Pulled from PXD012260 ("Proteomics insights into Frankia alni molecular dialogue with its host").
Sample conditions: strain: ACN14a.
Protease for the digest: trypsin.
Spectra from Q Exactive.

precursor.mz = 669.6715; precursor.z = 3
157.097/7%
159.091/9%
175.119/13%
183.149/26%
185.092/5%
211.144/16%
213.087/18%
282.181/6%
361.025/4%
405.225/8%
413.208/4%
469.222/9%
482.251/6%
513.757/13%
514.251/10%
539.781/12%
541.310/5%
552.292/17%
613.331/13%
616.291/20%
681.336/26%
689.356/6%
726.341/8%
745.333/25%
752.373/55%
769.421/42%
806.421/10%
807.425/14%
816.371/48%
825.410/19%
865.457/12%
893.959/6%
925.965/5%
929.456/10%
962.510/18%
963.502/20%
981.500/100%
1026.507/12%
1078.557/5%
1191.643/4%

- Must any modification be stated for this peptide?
  Yes - oxidation on M16.

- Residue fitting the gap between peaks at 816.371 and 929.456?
  The gap equals 113.085 and corresponds to leucine or isoleucine (L/I), which has a residue mass of 113.084.

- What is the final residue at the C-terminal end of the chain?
  R, that is, arginine.

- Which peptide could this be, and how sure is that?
  GVVERIDPDPLAEFFM[Oxidation]R, probability 99%

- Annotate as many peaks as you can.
  157.10: b2; 175.12: y1; 183.15: internal PL-CO; 185.09: internal DP-CO; 211.14: internal PL; 213.09: internal DP; 282.18: internal PLA; 405.23: y3-CH4SO; 469.22: y3; 482.25: b9-H2O++; 513.76: y8++; 539.78: b10++; 541.31: b5; 552.29: y4-CH4SO; 616.29: y4; 681.34: y5-CH4SO; 745.33: y5; 752.37: y6-CH4SO; 769.42: b7; 816.37: y6; 865.46: y7-CH4SO; 893.96: y15-CH4SO++; 925.97: y15++; 929.46: y7; 962.51: y8-CH4SO; 981.50: b9; 1026.51: y8; 1078.56: b10; 1191.64: b11

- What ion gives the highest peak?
  m/z 981.500 corresponds to b9, i.e. the first 9 residues (GVVERIDPD), charge 1+.

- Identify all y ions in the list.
  y1, y3, y4, y5, y6, y7, y8 and y15.